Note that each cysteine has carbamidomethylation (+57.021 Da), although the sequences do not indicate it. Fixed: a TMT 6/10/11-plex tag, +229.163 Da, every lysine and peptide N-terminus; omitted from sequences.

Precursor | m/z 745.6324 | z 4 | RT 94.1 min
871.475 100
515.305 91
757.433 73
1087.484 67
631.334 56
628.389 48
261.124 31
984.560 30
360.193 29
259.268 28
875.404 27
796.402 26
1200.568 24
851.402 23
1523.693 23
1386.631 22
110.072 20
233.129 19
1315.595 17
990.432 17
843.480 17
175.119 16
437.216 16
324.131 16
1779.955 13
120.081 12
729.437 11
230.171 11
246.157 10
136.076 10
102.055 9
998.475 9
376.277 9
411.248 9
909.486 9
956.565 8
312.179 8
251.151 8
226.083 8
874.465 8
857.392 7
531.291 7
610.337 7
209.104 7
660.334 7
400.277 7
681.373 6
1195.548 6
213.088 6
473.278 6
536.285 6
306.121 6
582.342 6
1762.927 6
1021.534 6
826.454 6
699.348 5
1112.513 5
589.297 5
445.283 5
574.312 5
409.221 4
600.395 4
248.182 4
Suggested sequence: GLDIENLPYVIHADIPDEDGYVHR (0.99)
Mods: only the fixed ones
Elemental formula: C131[13C]4H204N33[15N]O42
Theoretical neutral mass: 2978.4977 Da
Explained intensity: 80%
Bond coverage: 18 of 23
Species: Bacillus subtilis
Annotated peaks:
175.119 y1
312.179 y2
411.248 y3
574.312 y4
631.334 y5
875.404 y7
990.432 y8
1087.484 y9
1200.568 y10
1315.595 y11
1386.631 y12
1523.693 y13
400.277 b2
515.305 b3
628.389 b4
757.433 b5
871.475 b6
984.560 b7
1779.955 b14
857.392 y7-18
1762.927 b14-17
600.395 a4
729.437 a5
843.480 a6
956.565 a7
209.104 internal HA
213.088 internal PD
233.129 internal PY-28
251.151 internal IH
261.124 internal PY
324.131 internal HAD
360.193 internal PYV
437.216 internal IHAD
473.278 internal LPYV
610.337 internal PYVIH
681.373 internal PYVIHA
102.055 Imm-E
110.072 Imm-H
136.076 Imm-Y
230.171 cleaved tag
Looks chimeric with: FTEEDFNTFTIEGLDAR, charge 3, m/z 745.37; its peaks: y2 246.157, y5 531.291, y6 660.334, b5 851.402, y8 874.465, b6 998.475, y9 1021.534, b7 1112.513

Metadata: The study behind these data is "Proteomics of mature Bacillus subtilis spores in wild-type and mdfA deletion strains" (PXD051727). The analysed material came from Bacillus subtilis PY79. Conditions of this sample: strain: PY79; material: mature spores; extract: high pH reversed-phase peptide fraction; fraction: 3. Proteolysis was carried out with trypsin. Which instrument? Orbitrap Fusion.